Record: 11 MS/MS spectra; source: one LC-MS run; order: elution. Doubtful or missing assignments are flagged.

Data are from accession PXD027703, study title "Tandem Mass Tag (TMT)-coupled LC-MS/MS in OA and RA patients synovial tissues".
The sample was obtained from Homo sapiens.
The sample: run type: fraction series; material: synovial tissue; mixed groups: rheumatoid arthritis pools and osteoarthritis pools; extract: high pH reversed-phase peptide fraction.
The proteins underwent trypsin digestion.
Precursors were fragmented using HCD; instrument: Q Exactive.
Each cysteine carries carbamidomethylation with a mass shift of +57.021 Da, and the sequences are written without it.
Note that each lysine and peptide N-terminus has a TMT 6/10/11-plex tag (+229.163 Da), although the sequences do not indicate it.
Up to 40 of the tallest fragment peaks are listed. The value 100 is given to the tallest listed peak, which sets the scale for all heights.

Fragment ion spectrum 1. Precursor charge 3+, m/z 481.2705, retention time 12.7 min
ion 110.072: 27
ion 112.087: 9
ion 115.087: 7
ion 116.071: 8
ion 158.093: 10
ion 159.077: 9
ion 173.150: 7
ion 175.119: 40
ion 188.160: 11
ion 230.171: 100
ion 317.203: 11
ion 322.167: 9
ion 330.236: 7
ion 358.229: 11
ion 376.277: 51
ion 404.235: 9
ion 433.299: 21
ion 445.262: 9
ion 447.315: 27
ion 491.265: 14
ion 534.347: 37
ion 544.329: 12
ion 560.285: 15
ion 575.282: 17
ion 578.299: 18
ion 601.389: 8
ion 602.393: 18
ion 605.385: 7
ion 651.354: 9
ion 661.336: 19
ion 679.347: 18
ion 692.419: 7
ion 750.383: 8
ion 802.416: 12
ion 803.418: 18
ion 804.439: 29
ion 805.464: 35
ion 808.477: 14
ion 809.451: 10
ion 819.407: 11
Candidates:
#1 GATDSYIEK [leaning]
Peak identities: 376.277 [y1] | 578.299 [y8(2+)] | 358.229 [b2] | 661.336 [b5] | 330.236 [a2] | 230.171 [cleaved tag]

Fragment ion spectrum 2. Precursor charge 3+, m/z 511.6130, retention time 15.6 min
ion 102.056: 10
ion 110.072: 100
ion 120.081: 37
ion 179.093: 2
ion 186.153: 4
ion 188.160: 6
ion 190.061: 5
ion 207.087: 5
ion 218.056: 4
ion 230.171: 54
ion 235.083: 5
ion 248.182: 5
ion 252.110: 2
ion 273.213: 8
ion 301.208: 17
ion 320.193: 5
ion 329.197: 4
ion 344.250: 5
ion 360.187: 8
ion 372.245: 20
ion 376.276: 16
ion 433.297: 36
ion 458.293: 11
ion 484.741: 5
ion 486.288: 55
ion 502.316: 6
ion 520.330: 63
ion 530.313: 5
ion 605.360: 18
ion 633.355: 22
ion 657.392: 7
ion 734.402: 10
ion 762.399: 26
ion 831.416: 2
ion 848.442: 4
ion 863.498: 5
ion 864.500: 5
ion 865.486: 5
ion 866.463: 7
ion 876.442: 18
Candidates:
#1 AANFENHSGK [confident]
Peak identities: 376.276 [y1] | 433.297 [y2] | 520.330 [y3] | 657.392 [y4] | 329.197 [y4(2+)] | 301.208 [b1] | 372.245 [b2] | 486.288 [b3] | 633.355 [b4] | 762.399 [b5] | 876.442 [b6] | 502.316 [y3-H2O] | 320.193 [y4-H2O(2+)] | 273.213 [a1] | 344.250 [a2] | 458.293 [a3] | 605.360 [a4] | 734.402 [a5] | 848.442 [a6] | 252.110 [internal NH] | 102.056 [Imm-E] | 110.072 [Imm-H] | 120.081 [Imm-F] | 230.171 [cleaved tag]

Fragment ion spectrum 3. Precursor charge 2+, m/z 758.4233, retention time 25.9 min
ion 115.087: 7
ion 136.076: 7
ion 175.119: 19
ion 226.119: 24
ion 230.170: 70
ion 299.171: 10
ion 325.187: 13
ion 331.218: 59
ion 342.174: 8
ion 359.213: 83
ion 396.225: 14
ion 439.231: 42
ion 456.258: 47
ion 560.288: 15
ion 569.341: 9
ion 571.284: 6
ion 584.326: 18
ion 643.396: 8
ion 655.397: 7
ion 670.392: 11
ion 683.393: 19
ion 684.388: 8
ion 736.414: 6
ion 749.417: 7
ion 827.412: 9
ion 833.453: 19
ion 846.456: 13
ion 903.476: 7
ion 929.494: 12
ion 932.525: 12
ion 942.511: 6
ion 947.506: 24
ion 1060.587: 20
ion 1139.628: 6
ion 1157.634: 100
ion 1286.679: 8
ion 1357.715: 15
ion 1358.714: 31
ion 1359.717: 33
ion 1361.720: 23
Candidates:
#1 EPQVYTLPPSR [confident]
Peak identities: 175.119 [y1] | 569.341 [y5] | 670.392 [y6] | 833.453 [y7] | 932.525 [y8] | 359.213 [b1] | 584.326 [b3] | 683.393 [b4] | 846.456 [b5] | 947.506 [b6] | 1060.587 [b7] | 1157.634 [b8] | 342.174 [y3-NH3] | 439.231 [y4-NH3] | 929.494 [b6-H2O] | 1139.628 [b8-H2O] | 331.218 [a1] | 655.397 [a4] | 749.417 [precursor-H2O(2+)] | 226.119 [internal PQ] | 325.187 [internal PQV] | 136.076 [Imm-Y] | 230.170 [cleaved tag]

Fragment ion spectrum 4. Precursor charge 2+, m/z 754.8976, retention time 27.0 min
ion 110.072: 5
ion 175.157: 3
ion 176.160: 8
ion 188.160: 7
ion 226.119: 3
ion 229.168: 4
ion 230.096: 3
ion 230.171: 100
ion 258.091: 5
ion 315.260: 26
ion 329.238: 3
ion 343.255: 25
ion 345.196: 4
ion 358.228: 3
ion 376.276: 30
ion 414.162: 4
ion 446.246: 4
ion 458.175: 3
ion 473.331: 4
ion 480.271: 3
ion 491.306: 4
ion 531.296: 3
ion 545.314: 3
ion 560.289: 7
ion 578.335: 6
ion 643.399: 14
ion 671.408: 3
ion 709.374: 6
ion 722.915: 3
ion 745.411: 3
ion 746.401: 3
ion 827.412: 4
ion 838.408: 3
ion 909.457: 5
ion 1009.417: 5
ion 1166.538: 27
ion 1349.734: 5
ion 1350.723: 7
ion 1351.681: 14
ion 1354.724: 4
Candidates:
#1 IPCAEMSDK [confident]
Peak identities: 376.276 [y1] | 491.306 [y2] | 578.335 [y3] | 709.374 [y4] | 909.457 [y6] | 1166.538 [y8] | 343.255 [b1] | 315.260 [a1] | 230.171 [cleaved tag]

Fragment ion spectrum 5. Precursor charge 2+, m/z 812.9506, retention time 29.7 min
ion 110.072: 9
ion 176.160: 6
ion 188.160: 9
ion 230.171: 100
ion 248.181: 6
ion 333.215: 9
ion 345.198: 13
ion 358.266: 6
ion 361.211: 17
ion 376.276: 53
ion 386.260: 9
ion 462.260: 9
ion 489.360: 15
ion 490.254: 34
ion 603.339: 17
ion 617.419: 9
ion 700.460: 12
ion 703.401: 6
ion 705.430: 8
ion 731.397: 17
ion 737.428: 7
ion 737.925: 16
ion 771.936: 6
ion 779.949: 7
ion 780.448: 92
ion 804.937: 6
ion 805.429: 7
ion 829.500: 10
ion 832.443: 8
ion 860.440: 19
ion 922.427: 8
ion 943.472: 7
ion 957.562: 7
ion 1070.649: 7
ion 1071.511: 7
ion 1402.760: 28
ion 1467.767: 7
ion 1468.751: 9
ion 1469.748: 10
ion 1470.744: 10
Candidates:
#1 MELQEM[Oxidation]QLK isolated at M+1 [fairly confident]
Peak identities: 376.276 [y1] | 489.360 [y2] | 617.419 [y3] | 361.211 [b1] | 490.254 [b2] | 603.339 [b3] | 731.397 [b4] | 860.440 [b5] | 358.266 [y1-H2O] | 700.460 [y4-CH4SO] | 829.500 [y5-CH4SO] | 957.562 [y6-CH4SO] | 1070.649 [y7-CH4SO] | 943.472 [b6-CH4SO] | 333.215 [a1] | 462.260 [a2] | 703.401 [a4] | 832.443 [a5] | 780.448 [precursor-CH4SO(2+)] | 230.171 [cleaved tag]

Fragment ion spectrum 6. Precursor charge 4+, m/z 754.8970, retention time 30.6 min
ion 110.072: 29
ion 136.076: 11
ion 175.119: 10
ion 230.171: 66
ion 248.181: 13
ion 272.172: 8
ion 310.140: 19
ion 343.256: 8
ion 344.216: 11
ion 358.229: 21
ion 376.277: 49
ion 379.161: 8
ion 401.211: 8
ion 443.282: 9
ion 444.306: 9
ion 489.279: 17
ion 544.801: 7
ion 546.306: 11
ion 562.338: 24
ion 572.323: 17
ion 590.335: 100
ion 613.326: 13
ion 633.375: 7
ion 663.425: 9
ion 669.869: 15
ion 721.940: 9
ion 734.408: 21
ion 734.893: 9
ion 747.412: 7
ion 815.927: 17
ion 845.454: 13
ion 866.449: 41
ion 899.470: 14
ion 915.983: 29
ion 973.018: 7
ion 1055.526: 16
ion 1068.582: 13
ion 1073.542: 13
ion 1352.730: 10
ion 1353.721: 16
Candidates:
#1 TTGTPPDSSLVTYELHSRPEQDK [confident]
Peak identities: 376.277 [y1] | 845.454 [y5] | 544.801 [y7(2+)] | 613.326 [y8(2+)] | 669.869 [y9(2+)] | 815.927 [y11(2+)] | 866.449 [y12(2+)] | 915.983 [y13(2+)] | 489.279 [b3] | 590.335 [b4] | 899.470 [b7] | 1073.542 [b9] | 572.323 [b4-H2O] | 1055.526 [b9-H2O] | 562.338 [a4] | 310.140 [internal PPD] | 110.072 [Imm-H] | 136.076 [Imm-Y] | 230.171 [cleaved tag]

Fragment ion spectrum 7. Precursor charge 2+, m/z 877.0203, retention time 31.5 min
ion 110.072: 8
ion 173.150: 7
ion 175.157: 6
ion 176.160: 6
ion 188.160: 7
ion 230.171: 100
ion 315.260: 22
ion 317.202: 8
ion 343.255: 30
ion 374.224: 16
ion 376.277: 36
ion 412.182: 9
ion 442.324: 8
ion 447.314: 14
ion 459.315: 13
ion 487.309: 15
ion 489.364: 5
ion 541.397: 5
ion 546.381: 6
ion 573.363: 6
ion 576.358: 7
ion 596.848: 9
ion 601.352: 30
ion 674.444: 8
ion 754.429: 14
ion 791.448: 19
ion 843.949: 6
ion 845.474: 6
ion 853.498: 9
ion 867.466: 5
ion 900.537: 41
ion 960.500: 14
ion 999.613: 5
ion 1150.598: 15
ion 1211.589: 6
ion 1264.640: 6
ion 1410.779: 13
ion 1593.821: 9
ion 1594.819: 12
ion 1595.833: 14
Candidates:
#1 LPEGQVPEGAGLK [confident]
Peak identities: 376.277 [y1] | 489.364 [y2] | 546.381 [y3] | 674.444 [y5] | 900.537 [y7] | 999.613 [y8] | 1410.779 [y12] | 343.255 [b1] | 754.429 [b5] | 853.498 [b6] | 315.260 [a1] | 412.182 [internal PEGQ] | 230.171 [cleaved tag]

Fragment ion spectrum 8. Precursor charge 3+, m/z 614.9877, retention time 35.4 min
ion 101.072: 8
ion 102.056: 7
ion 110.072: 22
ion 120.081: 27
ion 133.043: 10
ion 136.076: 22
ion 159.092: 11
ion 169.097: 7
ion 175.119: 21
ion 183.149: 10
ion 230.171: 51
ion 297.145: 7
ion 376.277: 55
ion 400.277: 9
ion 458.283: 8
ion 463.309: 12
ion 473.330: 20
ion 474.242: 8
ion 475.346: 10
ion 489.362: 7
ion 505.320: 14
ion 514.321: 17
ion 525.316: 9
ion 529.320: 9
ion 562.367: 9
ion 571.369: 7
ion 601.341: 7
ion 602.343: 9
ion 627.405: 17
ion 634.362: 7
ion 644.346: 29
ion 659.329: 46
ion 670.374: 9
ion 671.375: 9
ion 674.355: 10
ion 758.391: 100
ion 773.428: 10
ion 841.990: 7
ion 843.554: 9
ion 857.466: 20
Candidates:
#1 GIEDNPMVVPLCNR [confident]
Peak identities: 175.119 [y1] | 659.329 [y5] | 857.466 [y7] | 400.277 [b2] | 529.320 [b3] | 644.346 [b4] | 758.391 [b5] | 102.056 [Imm-E] | 133.043 [Imm-C(cam)] | 230.171 [cleaved tag]

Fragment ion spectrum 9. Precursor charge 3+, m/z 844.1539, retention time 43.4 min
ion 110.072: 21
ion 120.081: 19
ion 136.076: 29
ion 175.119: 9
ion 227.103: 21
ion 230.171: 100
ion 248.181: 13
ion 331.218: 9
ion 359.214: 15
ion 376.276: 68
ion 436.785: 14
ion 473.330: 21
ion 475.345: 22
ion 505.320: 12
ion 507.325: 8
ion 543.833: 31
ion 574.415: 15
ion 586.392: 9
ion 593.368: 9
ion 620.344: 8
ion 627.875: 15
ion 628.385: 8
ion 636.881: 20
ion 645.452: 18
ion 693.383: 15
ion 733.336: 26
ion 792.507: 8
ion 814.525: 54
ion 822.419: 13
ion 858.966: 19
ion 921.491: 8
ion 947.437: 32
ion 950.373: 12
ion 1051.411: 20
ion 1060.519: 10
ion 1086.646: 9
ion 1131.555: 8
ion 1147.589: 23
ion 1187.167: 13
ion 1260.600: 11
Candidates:
#1 EMQDVDLAEVKPLVEK [confident]
Peak identities: 376.276 [y1] | 505.320 [y2] | 814.525 [y5] | 586.392 [y6(2+)] | 792.507 [y10(2+)] | 359.214 [b1] | 733.336 [b4] | 947.437 [b6] | 1060.519 [b7] | 1131.555 [b8] | 1260.600 [b9] | 858.966 [b11(2+)] | 331.218 [a1] | 230.171 [cleaved tag]
Probably mixed in: LKGDVDVSLPEVEGEMK [z=3] - 693.383 [y4] | 822.419 [y5] | 921.491 [y6] | 1147.589 [y8]

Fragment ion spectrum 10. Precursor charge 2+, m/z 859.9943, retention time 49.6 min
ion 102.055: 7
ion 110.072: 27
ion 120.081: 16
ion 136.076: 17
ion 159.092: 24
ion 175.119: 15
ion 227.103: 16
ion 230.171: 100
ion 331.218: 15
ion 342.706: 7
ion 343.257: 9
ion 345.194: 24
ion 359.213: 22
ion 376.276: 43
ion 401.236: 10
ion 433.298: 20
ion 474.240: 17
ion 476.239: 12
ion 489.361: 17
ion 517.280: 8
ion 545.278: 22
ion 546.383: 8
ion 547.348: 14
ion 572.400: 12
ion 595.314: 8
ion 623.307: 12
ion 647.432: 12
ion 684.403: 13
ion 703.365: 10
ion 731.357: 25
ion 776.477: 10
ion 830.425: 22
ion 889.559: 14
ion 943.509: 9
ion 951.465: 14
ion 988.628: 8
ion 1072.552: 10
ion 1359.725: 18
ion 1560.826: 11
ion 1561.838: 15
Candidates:
#1 DEAWVLETIGK [confident]
Peak identities: 376.276 [y1] | 433.298 [y2] | 546.383 [y3] | 647.432 [y4] | 776.477 [y5] | 889.559 [y6] | 988.628 [y7] | 345.194 [b1] | 474.240 [b2] | 545.278 [b3] | 731.357 [b4] | 830.425 [b5] | 943.509 [b6] | 1072.552 [b7] | 517.280 [a3] | 703.365 [a4] | 102.055 [Imm-E] | 159.092 [Imm-W] | 230.171 [cleaved tag]

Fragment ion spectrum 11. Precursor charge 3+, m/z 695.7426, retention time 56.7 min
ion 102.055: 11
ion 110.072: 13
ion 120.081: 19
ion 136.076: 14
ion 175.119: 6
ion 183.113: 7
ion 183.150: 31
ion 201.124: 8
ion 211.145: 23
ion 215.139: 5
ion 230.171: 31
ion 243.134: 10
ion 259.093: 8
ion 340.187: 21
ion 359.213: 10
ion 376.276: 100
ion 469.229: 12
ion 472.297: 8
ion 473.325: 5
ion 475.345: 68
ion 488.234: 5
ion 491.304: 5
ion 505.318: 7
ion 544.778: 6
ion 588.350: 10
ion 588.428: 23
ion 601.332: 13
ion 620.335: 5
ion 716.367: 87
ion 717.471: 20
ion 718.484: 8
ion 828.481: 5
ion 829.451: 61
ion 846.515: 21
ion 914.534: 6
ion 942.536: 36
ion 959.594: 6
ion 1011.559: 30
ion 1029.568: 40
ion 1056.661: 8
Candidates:
#1 ELEDLLSPLEELVK [confident]
Peak identities: 376.276 [y1] | 475.345 [y2] | 588.428 [y3] | 717.471 [y4] | 846.515 [y5] | 959.594 [y6] | 1056.661 [y7] | 359.213 [b1] | 472.297 [b2] | 716.367 [b4] | 829.451 [b5] | 942.536 [b6] | 1029.568 [b7] | 1011.559 [b7-H2O] | 914.534 [a6] | 183.113 [internal LS-H2O] | 183.150 [internal PL-CO] | 201.124 [internal LS] | 211.145 [internal PL] | 215.139 [internal LE-CO] | 243.134 [internal LE] | 259.093 [internal EE] | 340.187 [internal PLE] | 469.229 [internal PLEE] | 102.055 [Imm-E] | 230.171 [cleaved tag]